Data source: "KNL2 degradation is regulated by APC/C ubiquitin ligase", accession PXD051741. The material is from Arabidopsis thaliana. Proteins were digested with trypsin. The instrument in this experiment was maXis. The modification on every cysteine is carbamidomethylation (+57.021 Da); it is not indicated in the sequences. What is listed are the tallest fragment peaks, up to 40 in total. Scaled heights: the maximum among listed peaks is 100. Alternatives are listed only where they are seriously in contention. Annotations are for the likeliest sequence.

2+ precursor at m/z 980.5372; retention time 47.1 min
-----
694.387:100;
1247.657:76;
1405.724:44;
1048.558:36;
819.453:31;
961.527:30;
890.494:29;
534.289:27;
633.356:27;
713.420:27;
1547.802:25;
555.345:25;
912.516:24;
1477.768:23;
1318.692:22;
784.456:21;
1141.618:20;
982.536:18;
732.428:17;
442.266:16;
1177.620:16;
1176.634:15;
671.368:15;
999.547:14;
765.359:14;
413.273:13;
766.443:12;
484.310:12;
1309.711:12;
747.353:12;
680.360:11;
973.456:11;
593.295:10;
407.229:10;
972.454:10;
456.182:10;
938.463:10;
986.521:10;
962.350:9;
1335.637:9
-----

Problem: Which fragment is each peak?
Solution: 534.289 y(5), 633.356 y(6) +V, 732.428 y(7) +V, 819.453 y(8) +S, 890.494 y(9) +A, 961.527 y(10) +A, 1048.558 y(11) +S, 1176.634 y(12) +Q, 1247.657 y(13) +A, 1318.692 y(14) +A, 1405.724 y(15) +S, 1547.802 y(17) +AA, 413.273 b(4), 484.310 b(5) +A, 555.345 b(6) +A, 713.420 b(8) +SA, 784.456 b(9) +A, 912.516 b(10) +Q, 999.547 b(11) +S, 1141.618 b(13) +AA, 766.443 b(9)-H2O, 1309.711 b(15)-H2O

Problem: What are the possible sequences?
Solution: LSLVAASAAQSAASVVQTGTK - confident

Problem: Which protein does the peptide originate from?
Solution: Probable ADP-ribosylation factor GTPase-activating protein AGD6 (AGD6, Q9M354), residues 261 to 281; number of other genes with the same peptide: 4.

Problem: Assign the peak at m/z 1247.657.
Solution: Peak m/z 1247.657 -> y(13): the last 13 residues (AQSAASVVQTGTK), charge 1+.

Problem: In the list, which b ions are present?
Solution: b4, b5, b6, b8, b9, b10, b11 and b13.